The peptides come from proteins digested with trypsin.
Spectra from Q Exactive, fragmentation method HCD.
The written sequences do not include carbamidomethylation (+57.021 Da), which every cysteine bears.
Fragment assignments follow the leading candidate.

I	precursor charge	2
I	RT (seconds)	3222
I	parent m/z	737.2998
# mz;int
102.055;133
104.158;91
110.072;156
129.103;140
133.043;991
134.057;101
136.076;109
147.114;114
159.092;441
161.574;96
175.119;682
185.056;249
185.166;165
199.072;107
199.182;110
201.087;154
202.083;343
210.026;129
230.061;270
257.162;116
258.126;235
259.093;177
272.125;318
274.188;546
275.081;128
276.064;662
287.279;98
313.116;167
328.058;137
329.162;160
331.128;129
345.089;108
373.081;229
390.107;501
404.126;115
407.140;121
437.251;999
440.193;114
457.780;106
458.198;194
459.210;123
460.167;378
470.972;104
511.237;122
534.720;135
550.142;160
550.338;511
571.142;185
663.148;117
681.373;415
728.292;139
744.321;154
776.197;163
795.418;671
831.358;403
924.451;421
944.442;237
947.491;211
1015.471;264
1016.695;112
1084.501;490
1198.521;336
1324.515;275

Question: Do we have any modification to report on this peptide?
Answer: Nope.

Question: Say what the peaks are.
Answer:
- y1+ +R, 175.119
- y2+ +V, 274.188
- y3+ +Y, 437.251
- y4+ +L, 550.338
- y5+ +M, 681.373
- y6+ +N, 795.418
- y7+ +E, 924.451
- y8+ +C, 1084.501
- y9+ +N, 1198.521
- b2+ +CD, 276.064
- b3+ +N, 390.107
- b4+ +C, 550.142
- y2-NH3+, 257.162
- b3-NH3+, 373.081
- b6-NH3+, 776.197
- a1+, 133.043
- p-H2O++, 728.292
- internal NC, 275.081
- internal NCE, 404.126
- immonium E, 102.055
- immonium Y, 136.076

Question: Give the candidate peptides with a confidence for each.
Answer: CDNCENMLYVR
Posterior probability: 0.99

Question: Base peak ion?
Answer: The annotation at m/z 437.251 is y3+, which stands for the last 3 residues (YVR), charge 1+.